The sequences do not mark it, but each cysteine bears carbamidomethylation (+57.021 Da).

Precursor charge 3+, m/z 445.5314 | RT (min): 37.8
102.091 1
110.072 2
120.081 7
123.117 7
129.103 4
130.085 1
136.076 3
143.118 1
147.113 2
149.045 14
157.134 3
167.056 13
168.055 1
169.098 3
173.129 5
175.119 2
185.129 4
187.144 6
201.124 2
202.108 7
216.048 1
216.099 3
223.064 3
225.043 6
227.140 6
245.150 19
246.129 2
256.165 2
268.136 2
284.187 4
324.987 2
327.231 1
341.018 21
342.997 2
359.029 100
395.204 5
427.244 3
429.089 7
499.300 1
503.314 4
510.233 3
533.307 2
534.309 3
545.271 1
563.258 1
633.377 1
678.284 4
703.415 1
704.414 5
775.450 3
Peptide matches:
1) ARDGYDFDGYR - 90%
Modified residues: none
Chemical formula: C58H79N17O20
Precursor mass error: +2.7 ppm
Explained intensity: 8%
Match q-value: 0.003
Protein's organism: Ectocarpus siliculosus
Observed mass: 1333.572 Da
Order taken from the database: A1-Y5, G9-Y10
Interpreted peaks:
102.091 1 ?
110.072 2 ?
120.081 7 immonium F
123.117 7 ?
129.103 4 ?
130.085 1 ?
136.076 3 immonium Y
143.118 1 ?
147.113 2 ?
149.045 14 ?
157.134 3 ?
167.056 13 ?
168.055 1 ?
169.098 3 ?
173.129 5 ?
175.119 2 y1+
185.129 4 ?
187.144 6 ?
201.124 2 ?
202.108 7 ?
216.048 1 ?
216.099 3 ?
223.064 3 ?
225.043 6 ?
227.140 6 ?
245.150 19 ?
246.129 2 ?
256.165 2 ?
268.136 2 ?
284.187 4 ?
324.987 2 ?
327.231 1 ?
341.018 21 ?
342.997 2 ?
359.029 100 ?
395.204 5 y3+
427.244 3 ?
429.089 7 ?
499.300 1 ?
503.314 4 ?
510.233 3 y4+
533.307 2 ?
534.309 3 ?
545.271 1 ?
563.258 1 b5+
633.377 1 ?
678.284 4 b6+
703.415 1 ?
704.414 5 ?
775.450 3 ?

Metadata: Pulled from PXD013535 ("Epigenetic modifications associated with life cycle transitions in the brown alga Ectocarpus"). The sample material stems from Ectocarpus siliculosus. The sample: strain: Ec32; material: histones from isolated nuclei; extract: acid-extracted histones, SDS-PAGE gel band, protease digest. The protein sample was treated with trypsin for digestion. Precursors were fragmented using HCD; instrument: Q Exactive HF-X.